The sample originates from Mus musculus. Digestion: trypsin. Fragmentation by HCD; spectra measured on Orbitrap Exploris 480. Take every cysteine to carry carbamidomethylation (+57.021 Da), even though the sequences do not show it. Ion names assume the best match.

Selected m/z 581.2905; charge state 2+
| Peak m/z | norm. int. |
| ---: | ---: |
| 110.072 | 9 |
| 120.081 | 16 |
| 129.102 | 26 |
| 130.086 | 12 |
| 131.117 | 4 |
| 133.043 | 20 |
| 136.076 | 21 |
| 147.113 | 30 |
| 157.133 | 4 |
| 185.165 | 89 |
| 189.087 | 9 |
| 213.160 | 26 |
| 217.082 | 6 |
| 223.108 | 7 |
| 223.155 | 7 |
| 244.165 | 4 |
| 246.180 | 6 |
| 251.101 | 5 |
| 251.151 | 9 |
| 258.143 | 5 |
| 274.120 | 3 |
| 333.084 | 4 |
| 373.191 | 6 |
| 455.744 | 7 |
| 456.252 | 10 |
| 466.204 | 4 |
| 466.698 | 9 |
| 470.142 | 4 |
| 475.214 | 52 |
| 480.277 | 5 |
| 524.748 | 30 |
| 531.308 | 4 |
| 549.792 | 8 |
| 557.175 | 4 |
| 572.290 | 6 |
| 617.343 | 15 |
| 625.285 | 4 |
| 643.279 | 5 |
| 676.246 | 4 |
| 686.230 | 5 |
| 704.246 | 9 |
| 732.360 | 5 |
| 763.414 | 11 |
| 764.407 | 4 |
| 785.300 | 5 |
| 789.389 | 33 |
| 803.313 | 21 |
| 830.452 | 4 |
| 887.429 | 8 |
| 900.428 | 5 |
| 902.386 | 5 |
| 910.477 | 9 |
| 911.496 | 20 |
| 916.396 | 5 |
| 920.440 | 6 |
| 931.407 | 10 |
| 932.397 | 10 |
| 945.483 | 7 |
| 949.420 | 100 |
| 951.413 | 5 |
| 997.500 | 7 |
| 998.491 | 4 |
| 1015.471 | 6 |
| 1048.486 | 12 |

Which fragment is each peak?
147.113 -> y1 +K | 246.180 -> y2 +V | 480.277 -> y4 +SF | 617.343 -> y5 +H | 789.389 -> y7 +GD | 949.420 -> y8 +C | 475.214 -> y8++ | 1048.486 -> y9 +V | 524.748 -> y9++ | 213.160 -> b2 +LV | 373.191 -> b3 +C | 916.396 -> b8 | 1015.471 -> b9 +V | 129.102 -> y1-H2O | 130.086 -> y1-NH3 | 931.407 -> y8-H2O | 932.397 -> y8-NH3 | 466.204 -> y8-H2O++ | 466.698 -> y8-NH3++ | 185.165 -> a2 | 572.290 -> prec-H2O++ | 333.084 -> internal-CGD | 470.142 -> internal-CGDH | 110.072 -> immonium H | 120.081 -> immonium F | 133.043 -> immonium C(cam)

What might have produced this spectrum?
- LVCGDHSFVK	99%

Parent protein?
Myeloid cell nuclear differentiation antigen-like protein (Mndal, D0QMC3), residues 488 to 497 (shared; other genes: 2).

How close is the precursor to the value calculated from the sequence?
Referenced to the computed m/z of 581.2897, the error is +1.4 ppm.